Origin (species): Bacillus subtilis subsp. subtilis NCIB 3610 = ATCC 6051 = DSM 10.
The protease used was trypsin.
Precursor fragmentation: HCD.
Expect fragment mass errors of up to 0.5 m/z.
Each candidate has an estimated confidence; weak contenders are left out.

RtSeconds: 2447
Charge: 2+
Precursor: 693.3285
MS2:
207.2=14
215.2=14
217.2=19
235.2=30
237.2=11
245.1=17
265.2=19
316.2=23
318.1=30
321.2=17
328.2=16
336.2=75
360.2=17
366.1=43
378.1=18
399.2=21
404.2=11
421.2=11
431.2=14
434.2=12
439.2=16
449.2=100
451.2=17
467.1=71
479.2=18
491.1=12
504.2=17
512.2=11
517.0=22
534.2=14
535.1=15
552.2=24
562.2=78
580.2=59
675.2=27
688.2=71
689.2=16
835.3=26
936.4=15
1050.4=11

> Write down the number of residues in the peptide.
11 residues long.

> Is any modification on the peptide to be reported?
No modifications to list.

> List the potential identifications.
1) FSTNTFPTWER (99%)

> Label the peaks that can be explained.
688.2: y5 | 835.3: y6 | 936.4: y7 | 1050.4: y8 | 235.2: b2 | 336.2: b3 | 217.2: b2-H2O | 318.1: b3-H2O | 534.2: b5-NH3 | 207.2: a2 | 689.2: y5 iso1

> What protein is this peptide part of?
Glutamate synthase [NADPH] large chain (gltA, P39812), residues 230 to 240.

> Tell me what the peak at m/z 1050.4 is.
Peak m/z 1050.4 -> y8: the last 8 residues (NTFPTWER), charge 1+.

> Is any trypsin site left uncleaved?
Missed sites: 0.